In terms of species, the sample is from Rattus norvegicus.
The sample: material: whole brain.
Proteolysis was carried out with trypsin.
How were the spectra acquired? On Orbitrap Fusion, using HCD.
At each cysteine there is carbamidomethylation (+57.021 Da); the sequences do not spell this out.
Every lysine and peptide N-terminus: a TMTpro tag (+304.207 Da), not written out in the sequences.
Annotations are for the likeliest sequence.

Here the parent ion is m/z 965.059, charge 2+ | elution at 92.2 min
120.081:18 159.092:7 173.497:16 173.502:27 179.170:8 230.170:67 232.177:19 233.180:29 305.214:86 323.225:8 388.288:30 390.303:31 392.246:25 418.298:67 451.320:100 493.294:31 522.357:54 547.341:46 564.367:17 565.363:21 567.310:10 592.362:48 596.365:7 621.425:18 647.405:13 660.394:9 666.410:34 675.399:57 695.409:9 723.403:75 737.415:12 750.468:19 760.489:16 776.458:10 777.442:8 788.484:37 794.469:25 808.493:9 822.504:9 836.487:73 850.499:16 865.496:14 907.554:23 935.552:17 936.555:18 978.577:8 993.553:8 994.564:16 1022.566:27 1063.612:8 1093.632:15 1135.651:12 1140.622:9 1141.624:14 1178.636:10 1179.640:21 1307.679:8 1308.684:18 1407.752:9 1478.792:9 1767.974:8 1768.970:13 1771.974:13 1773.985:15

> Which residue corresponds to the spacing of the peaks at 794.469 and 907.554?
The match is leucine or isoleucine (L/I): gap 113.085, residue mass 113.084.

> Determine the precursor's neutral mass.
It comes to 1928.103 Da, via (m/z − 1.00728) × 2.

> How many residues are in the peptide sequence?
Peptide length = 11 residues.

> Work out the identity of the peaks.
intact tag (305.214), a1 (390.303), b1 (418.298), y1 (451.320), b2 (547.341), y2 (565.363), y3 (666.410), y4-H2O (776.458), y4-NH3 (777.442), y4 (794.469), y5 (907.554), a6 (994.564), b6 (1022.566), b7 (1135.651), b10 (1478.792)

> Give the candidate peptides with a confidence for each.
LEAM(ox)TRLQTNK
Probability: 0.95
Probable second peptide in the scan: LEQLFQDEVAK, 2+, precursor 964.55. Ions: y2 (522.357), y3 (621.425), b3 (675.399), y4 (750.468), b4 (788.484), y5 (865.496), b5 (935.552), y6 (993.553), b6 (1063.612), y7 (1140.622), b7 (1178.636), b8 (1307.679)